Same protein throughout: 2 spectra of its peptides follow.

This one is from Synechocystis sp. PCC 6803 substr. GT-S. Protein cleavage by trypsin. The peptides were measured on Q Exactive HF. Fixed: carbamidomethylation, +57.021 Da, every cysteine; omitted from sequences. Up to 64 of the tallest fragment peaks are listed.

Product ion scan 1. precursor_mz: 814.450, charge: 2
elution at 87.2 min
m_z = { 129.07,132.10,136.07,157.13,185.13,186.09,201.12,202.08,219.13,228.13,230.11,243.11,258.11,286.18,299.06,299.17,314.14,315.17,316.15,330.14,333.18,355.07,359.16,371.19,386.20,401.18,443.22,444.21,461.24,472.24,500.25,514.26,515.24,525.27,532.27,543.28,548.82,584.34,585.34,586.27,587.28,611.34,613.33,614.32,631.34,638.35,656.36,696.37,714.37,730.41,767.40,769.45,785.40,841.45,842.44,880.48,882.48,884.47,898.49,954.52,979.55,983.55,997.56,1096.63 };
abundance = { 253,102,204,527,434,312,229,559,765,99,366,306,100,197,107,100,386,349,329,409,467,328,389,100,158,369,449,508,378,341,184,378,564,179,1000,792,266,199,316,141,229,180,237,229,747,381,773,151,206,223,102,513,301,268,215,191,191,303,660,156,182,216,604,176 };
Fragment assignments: 132.10 y1, 219.13 y2, 333.18 y3, 461.24 y5, 532.27 y6, 631.34 y7, 730.41 y8, 185.13 b2, 286.18 b3, 543.28 b5, 656.36 b6, 769.45 b7, 898.49 b8, 997.56 b9, 1096.63 b10, 201.12 y2-H2O, 315.17 y3-H2O, 316.15 y3-NH3, 386.20 y4-H2O, 443.22 y5-H2O, 444.21 y5-NH3, 514.26 y6-H2O, 515.24 y6-NH3, 613.33 y7-H2O, 614.32 y7-NH3, 841.45 y9-H2O, 954.52 y10-H2O, 525.27 b5-H2O, 638.35 b6-H2O, 880.48 b8-H2O, 979.55 b9-H2O, 157.13 a2, 129.07 int AG, 186.09 int AN, 202.08 int NS, 228.13 int VAG, 230.11 int TQ, 243.11 int GAN, 258.11 int QE, 299.17 int VAGA, 330.14 int GANS, 359.16 int TQE, 371.19 int QEL, 472.24 int ITQE
Ranked matches:
#1 AITQELLEVVAGANSL [confident, 99%]

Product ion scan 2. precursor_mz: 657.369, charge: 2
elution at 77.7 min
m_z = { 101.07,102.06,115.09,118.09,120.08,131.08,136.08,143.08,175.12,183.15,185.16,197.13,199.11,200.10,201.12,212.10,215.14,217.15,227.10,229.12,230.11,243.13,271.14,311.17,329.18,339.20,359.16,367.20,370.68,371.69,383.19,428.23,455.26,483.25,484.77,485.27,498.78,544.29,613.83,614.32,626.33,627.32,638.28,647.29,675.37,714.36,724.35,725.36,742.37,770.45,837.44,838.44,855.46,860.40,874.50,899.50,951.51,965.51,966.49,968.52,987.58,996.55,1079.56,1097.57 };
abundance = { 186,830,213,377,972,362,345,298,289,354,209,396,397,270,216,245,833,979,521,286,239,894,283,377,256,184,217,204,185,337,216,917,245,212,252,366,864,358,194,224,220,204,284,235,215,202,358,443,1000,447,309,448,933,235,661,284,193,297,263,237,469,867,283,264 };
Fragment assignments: 118.09 y1, 217.15 y2, 200.10 b2, 271.14 b3, 485.27 b5, 742.37 b7, 855.46 b8, 1097.57 b10, 367.20 b4-NH3, 724.35 b7-H2O, 837.44 b8-H2O, 838.44 b8-NH3, 951.51 b9-NH3, 1079.56 b10-H2O, 101.07 a1, 102.06 imm E
Ranked matches:
#1 QAAITQELLEVV [confident, 99%]

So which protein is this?
ATP synthase gamma chain (atpG, P17253).

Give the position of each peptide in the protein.
QAAITQELLEVV (297-308), AITQELLEVVAGANSL (299-314).

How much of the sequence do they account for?
covered=18; length=314 residues; coverage=6%